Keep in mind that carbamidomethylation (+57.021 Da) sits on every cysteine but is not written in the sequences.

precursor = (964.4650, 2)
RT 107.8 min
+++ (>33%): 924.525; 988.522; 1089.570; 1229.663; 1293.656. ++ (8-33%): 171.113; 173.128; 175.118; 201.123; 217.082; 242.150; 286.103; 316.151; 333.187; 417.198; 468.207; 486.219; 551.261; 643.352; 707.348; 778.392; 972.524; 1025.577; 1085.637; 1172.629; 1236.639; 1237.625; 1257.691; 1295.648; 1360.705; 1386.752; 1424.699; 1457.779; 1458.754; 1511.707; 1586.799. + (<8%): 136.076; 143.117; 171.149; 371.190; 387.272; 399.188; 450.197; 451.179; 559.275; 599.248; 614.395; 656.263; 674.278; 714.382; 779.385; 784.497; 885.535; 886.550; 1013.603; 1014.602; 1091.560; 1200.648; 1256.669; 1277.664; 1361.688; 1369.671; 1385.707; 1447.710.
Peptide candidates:
#1 SIDTSMGFTPLAGVAM[Oxidation]GTR (prob. 0.99)
Formula: C81H134N22O28S2
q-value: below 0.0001
Protein: Acetate kinase (ackA, A0ABN3ZCA5)
Taxon: Bacillus atrophaeus
Order not fixed by the main ion series: S1-I2, P10-L11, G13-V14, A15-M16, G17-T18
Labelled peaks:
  175.118 y(1)
  333.187 y(3)
  551.261 y(5)
  707.348 y(7)
  778.392 y(8)
  988.522 y(10)
  1089.570 y(11)
  1236.639 y(12)
  1293.656 y(13)
  1424.699 y(14)
  201.123 b(2)
  316.151 b(3)
  417.198 b(4)
  643.352 y(7)-CH4SO
  924.525 y(10)-CH4SO
  1025.577 y(11)-CH4SO
  1229.663 y(13)-CH4SO
  1360.705 y(14)-CH4SO
  399.188 b(4)-H2O
  486.219 b(5)-H2O
  674.278 b(7)-H2O
  173.128 a(2)
  217.082 internal DT
Further peaks fit a co-eluting peptide: VAAVEAEGDAQTGINIVLR (2+), giving b(2) 171.113, b(3) 242.150, y(3) 387.272, y(5) 614.395, y(7) 784.497, y(9) 1013.603

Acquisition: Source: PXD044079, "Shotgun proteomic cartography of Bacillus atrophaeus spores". Species of origin: Bacillus atrophaeus ATCC 9372. Conditions of this sample: strain: ATCC 9372; material: spores; extract: SDS-PAGE single band, trypsin digest. Digestion protease: trypsin. Tandem mass spectra were obtained on Q Exactive HF.